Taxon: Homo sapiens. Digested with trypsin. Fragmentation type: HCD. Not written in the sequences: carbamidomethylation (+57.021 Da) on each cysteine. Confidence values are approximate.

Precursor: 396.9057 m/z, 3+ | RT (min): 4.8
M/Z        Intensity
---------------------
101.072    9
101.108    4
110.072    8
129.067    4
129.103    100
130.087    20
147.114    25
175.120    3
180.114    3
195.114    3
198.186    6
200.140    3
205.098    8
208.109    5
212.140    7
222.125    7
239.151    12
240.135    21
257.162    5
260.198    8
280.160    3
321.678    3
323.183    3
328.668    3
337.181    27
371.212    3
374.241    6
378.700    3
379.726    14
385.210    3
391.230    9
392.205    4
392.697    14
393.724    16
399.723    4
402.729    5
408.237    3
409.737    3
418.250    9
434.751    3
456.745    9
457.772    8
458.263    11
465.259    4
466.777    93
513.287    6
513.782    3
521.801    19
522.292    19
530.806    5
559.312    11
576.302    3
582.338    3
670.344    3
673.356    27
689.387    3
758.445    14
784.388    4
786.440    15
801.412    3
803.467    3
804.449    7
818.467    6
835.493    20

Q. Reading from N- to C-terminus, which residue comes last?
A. It is lysine (K).

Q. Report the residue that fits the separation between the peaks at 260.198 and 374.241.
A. The residue mass of asparagine (N) is 114.043, which matches the gap of 114.043.

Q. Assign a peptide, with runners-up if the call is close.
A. KQPPRAHNLK [99%]

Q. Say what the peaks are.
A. 147.114 (y1) | 260.198 (y2) | 374.241 (y3) | 582.338 (y5) | 835.493 (y7) | 418.250 (y7^2+) | 466.777 (y8^2+) | 530.806 (y9^2+) | 257.162 (b2) | 408.237 (b7^2+) | 465.259 (b8^2+) | 521.801 (b9^2+) | 129.103 (y1-H2O) | 130.087 (y1-NH3) | 818.467 (y7-NH3) | 409.737 (y7-NH3^2+) | 458.263 (y8-NH3^2+) | 522.292 (y9-NH3^2+) | 239.151 (b2-H2O) | 240.135 (b2-NH3) | 399.723 (b7-NH3^2+) | 456.745 (b8-NH3^2+) | 513.287 (b9-NH3^2+) | 101.108 (a1) | 391.230 (p-NH3^3+) | 195.114 (int. PP) | 559.312 (int. PPRAH) | 576.302 (int. PRAHN) | 673.356 (int. PPRAHN) | 689.387 (int. PRAHNL) | 101.072 (Q immonium) | 110.072 (H immonium)

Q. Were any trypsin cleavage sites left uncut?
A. The number of missed sites is 2: after K1 and R5.

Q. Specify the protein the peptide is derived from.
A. Putative monooxygenase p33MONOX (KIAA1191, Q96A73), residues 284 to 293.

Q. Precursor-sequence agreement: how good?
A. Calculated m/z: 396.9035; error: +5.5 ppm.

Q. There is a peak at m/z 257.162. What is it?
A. It is b2 at m/z 257.162: the first 2 residues (KQ), charge 1+.